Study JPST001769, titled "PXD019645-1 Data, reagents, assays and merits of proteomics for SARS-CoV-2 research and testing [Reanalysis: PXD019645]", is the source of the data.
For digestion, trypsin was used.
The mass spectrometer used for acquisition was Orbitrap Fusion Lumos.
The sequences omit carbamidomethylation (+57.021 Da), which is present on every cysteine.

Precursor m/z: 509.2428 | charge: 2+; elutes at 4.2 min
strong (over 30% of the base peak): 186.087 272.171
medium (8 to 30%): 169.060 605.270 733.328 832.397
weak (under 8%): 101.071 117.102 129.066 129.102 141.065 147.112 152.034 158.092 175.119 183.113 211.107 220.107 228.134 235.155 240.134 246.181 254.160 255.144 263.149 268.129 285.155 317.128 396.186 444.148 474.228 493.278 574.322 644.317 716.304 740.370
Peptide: GQVQMSDPR
Estimated confidence: 99%
PTMs: none
Theoretical neutral mass: 1016.4709 Da
Share of listed intensity explained: 85%
Bond coverage: 6 of 8
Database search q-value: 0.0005
Precursor neutral mass: 1016.471 Da
Fragment annotation: 101.07 Imm-Q, 158.09 a_2, 169.06 b_2-NH3, 175.12 y_1, 186.09 b_2, 228.13 int(QV), 254.16 y_2-H2O, 255.14 y_2-NH3, 268.13 b_3-NH3, 272.17 y_2, 285.16 b_3, 396.19 b_4-NH3, 474.23 y_4, 605.27 y_5, 716.30 y_6-NH3, 733.33 y_6, 832.40 y_7